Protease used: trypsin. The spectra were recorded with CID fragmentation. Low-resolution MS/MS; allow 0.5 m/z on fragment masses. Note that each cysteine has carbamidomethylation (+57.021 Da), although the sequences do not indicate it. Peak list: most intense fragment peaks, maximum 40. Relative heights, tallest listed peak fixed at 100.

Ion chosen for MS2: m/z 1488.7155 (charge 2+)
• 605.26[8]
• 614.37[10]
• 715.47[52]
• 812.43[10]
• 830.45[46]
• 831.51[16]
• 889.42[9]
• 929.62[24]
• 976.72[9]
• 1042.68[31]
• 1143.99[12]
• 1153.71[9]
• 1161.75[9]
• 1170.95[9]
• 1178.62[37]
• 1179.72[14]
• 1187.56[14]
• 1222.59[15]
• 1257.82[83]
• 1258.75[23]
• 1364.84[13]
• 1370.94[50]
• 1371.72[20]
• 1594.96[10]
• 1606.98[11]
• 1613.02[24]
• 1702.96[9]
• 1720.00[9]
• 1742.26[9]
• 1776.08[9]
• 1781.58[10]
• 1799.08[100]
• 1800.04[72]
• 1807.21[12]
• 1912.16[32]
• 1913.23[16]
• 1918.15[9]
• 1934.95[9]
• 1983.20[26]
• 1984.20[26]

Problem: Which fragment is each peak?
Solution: y4 (614.37); y5 +T (715.47); y6 +D (830.45); y7 +V (929.62); y8 +L (1042.68); y9 +Q (1170.95); y10 +S (1257.82); y11 +L (1370.94); y13 +EL (1613.02); y15 +GE (1799.08); y16 +I (1912.16); y17 +A (1983.20); y21^2+ (1222.59); b11 (1178.62); b13 +GE (1364.84); b15 +EL (1606.98); b16 +L (1720.00); b18 +SQ (1934.95); y9-17 (1153.71); y13-18 (1594.96); b9-18 (976.72); b11-17 (1161.75); b16-17 (1702.96); b18-17 (1918.15); y6 iso1 (831.51); b11 iso1 (1179.72); y10 iso1 (1258.75); y15 iso1 (1800.04); y16 iso1 (1913.23); y17 iso1 (1984.20)

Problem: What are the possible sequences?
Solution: GQSFNAPYEAIGEELLSQLVDTFYER (confidence 0.99)

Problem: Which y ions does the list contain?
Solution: y4, y5, y6, y7, y8, y9, y10, y11, y13, y15, y16, y17 and y21.